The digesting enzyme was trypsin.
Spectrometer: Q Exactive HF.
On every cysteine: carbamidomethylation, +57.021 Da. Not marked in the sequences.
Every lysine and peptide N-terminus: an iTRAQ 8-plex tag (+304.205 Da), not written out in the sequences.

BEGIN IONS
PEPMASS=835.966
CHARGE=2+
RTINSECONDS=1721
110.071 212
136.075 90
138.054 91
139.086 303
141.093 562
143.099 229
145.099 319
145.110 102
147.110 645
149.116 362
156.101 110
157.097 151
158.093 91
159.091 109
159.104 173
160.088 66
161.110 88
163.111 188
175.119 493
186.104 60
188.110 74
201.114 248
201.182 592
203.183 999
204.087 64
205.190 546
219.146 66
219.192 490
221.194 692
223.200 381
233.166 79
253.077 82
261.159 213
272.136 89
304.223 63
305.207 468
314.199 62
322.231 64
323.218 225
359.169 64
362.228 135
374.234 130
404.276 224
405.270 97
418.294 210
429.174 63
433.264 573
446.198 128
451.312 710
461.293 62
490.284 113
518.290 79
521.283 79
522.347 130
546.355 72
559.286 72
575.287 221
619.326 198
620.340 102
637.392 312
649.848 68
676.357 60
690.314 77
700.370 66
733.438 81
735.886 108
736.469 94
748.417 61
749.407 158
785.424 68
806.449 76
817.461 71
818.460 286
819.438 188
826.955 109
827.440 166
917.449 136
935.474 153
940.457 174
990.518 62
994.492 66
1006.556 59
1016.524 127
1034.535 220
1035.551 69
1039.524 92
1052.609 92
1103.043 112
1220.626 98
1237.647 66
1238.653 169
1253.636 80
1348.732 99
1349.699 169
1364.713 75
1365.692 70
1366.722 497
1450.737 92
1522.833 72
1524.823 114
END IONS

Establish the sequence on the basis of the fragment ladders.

The precursor has m/z 835.966 and charge 2+, which gives a neutral mass of 1669.917 Da.

Take water plus a proton (19.018) as the start and read the y series from the C-terminus:
y1 451.312: +432.294 = K(+304.21)
y2 637.392: +186.080 = W
y3 736.469: +99.077 = V
y? 1052.609: +316.140 = possibly C(+57.02) + R (order not shown)
y? 1238.653: +186.044 = an unresolved gap
End of the y ladder to MH+: 432.27 = Q with the terminal +304.21

In the b series, reading runs from the N-terminus and begins at a proton (1.007):
b1 433.264: +432.257 = Q with the terminal +304.21
b2 490.284: +57.020 = G
b3 619.326: +129.042 = E
b4 676.357: +57.031 = G
b? 935.474: +259.117 = possibly C(+57.02) + V, or M + Q (order not shown)
b? 1034.535: +99.061 = V
b? 1220.626: +186.091 = W
Step from the final b ion to the whole peptide (MH+ - H2O): 432.29 = K(+304.21)

Partial sequence: QGEG<gap 259.117>VWK.

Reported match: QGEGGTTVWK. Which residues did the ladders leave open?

The gap of 259.117 is GTT, calculated 259.117.
The whole peptide comes to 1669.925 Da, against 1669.917 measured.

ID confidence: confident
Ion assignments:
451.312 y1
637.392 y2
736.469 y3
1052.609 y7
1238.653 y9
433.264 b1
490.284 b2
619.326 b3
676.357 b4
935.474 b7
1034.535 b8
1220.626 b9
1035.551 y7-NH3
518.290 y7-NH3²⁺
917.449 b7-H2O
1016.524 b8-H2O
405.270 a1
826.955 prec-H2O²⁺
827.440 prec-NH3²⁺
159.091 imm. W